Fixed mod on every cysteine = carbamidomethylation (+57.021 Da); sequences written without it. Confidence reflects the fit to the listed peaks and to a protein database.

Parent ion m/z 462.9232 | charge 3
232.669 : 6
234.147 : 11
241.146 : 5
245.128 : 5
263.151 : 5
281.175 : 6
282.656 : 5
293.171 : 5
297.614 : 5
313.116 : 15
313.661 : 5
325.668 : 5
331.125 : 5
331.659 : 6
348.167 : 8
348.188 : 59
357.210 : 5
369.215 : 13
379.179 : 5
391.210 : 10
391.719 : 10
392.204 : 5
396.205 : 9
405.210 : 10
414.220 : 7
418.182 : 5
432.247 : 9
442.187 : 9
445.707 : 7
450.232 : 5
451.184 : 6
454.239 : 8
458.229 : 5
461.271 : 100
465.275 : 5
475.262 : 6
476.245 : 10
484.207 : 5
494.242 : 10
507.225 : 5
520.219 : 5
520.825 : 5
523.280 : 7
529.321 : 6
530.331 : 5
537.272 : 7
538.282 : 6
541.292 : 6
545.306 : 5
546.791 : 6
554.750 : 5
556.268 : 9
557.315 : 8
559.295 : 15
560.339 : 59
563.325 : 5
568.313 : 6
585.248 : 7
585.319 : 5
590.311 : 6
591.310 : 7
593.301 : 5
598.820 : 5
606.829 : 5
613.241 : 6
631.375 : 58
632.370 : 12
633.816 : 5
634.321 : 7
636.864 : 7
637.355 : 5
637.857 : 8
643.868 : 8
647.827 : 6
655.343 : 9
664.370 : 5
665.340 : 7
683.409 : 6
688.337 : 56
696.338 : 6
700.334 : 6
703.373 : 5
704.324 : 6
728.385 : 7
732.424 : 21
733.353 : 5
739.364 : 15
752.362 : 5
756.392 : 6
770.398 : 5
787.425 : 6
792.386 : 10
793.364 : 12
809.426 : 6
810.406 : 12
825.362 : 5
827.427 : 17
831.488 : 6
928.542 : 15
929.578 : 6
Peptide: NSEKPVTAVLGGSK
Reliability: 99%
Calculated monoisotopic mass: 1385.7514 Da
Precursor mass error: -2.6 ppm
Intensity explained: 47%
Source protein: Phosphoglycerate kinase (pgk, A0AAC9CYZ8)
Labelled peaks:
  234.147 y2
  313.116 b3-18
  331.125 b3
  348.188 y4
  369.215 internal-PVTA
  405.210 b8-18^2
  414.220 b8^2
  442.187 b4-17
  461.271 y5
  556.268 b5
  560.339 y6
  568.313 b12-18^2
  631.375 y7
  636.864 y13^2
  655.343 b6
  732.424 y8
  739.364 b7-17
  756.392 b7
  809.426 b8-18
  810.406 b8-17
  827.427 b8
  831.488 y9
  928.542 y10

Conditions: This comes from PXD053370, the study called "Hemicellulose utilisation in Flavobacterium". The sample originates from Flavobacterium sp. F52. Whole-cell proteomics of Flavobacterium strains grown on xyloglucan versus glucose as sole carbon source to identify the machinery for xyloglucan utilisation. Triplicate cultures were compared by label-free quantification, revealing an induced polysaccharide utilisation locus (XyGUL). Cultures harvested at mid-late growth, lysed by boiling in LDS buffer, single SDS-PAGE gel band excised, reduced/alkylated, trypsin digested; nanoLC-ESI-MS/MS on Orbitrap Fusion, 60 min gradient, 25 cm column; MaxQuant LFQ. Experimental condition: material: whole cells; medium: minimal A medium with glucose. Enzymatic digestion was performed using trypsin. Instrument used: Orbitrap Fusion.